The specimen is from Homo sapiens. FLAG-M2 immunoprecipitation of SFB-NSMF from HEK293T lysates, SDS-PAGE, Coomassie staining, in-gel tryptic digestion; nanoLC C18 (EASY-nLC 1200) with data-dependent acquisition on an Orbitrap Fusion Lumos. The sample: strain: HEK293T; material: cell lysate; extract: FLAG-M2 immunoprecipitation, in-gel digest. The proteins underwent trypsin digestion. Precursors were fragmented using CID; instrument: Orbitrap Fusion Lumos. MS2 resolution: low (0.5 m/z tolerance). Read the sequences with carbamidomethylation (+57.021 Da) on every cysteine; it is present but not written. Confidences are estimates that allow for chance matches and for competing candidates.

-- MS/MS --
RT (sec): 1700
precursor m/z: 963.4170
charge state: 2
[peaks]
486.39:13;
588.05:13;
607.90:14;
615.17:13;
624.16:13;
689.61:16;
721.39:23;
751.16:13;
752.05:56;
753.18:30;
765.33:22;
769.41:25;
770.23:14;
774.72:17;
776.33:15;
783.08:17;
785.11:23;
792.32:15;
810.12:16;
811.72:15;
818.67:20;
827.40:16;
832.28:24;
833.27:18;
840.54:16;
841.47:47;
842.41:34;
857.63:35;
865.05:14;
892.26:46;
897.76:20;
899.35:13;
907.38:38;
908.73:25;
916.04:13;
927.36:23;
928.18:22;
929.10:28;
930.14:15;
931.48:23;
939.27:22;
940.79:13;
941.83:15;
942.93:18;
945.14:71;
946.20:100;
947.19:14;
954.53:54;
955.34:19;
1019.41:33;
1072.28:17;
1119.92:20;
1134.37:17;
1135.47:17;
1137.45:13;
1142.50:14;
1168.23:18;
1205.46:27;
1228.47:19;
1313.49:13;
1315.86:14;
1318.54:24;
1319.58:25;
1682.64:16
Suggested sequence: NGADHLLADAYSGHDGSPE (99%)
Modifications: none | Calculated monoisotopic mass: 1924.8187 Da | Bonds covered: 6 of 18 | Protein match: NMDA receptor synaptonuclear signaling and neuronal migration factor (NSMF, Q6X4W1) | Protein's organism: Homo sapiens | Observed mass: 1924.819 Da | Cleavage: one end was not made by the enzyme | Residues the ladder does not order: N1-L6, A10-S12, G13-S17, P18-E19
Labelled peaks: 1019.41 -> y10, 1134.37 -> y11, 1205.46 -> y12, 1318.54 -> y13, 721.39 -> b7, 792.32 -> b8, 907.38 -> b9, 1228.47 -> b12, 841.47 -> b17(2+), 785.11 -> y15(2+) or y8, 954.53 -> precursor-18(2+)